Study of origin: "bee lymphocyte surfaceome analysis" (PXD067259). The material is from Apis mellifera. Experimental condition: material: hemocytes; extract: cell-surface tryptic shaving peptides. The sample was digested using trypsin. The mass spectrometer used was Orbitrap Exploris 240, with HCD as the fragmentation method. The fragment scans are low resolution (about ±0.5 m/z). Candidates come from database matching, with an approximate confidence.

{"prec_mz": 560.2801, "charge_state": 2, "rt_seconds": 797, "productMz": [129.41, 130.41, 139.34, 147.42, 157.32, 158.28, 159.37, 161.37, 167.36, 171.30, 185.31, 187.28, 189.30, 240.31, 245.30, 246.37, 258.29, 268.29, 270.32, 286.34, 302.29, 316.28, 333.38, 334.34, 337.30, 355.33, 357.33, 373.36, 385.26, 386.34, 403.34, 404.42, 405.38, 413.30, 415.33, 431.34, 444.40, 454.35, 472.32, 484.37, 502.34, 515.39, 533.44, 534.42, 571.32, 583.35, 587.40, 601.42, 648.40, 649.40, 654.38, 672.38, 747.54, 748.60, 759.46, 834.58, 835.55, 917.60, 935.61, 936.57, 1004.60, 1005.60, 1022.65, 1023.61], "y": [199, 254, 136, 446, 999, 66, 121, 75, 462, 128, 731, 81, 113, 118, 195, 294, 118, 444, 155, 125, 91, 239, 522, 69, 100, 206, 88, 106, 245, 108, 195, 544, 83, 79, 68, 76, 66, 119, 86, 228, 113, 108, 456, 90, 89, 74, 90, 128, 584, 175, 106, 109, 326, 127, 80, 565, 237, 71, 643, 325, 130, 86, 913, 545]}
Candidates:
#1 PSTSVDEASVK | 99%
Formula: C46H78N12O20
Theoretical neutral mass: 1118.5455 Da
Mass error: +0.1 ppm
Intensity explained: 70%
Bonds covered: 10 of 10
Source protein: Collagen alpha-1(IV) chain isoform X1 (LOC725926, A0A7M7G9D4)
Position in protein: 278-288
Taxon: Apis mellifera
Residues the ladder does not order: none
Peak labels: 147.42: y1 | 157.32: a2 | 185.31: b2 | 246.37: y2 | 258.29: a3 | 268.29: b3-H2O | 286.34: b3 | 333.38: y3 | 355.33: b4-H2O | 373.36: b4 | 404.42: y4 | 405.38: y4 isotope | 444.40: a5 | 454.35: b5-H2O | 472.32: b5 | 515.39: y5-H2O | 533.44: y5 | 534.42: y5 isotope | 587.40: b6 | 648.40: y6 | 649.40: y6 isotope | 747.54: y7 | 748.60: y7 isotope | 759.46: a8 | 834.58: y8 | 835.55: y8 isotope | 917.60: y9-H2O | 935.61: y9 | 936.57: y9 isotope | 1004.60: y10-H2O | 1022.65: y10 | 1023.61: y10 isotope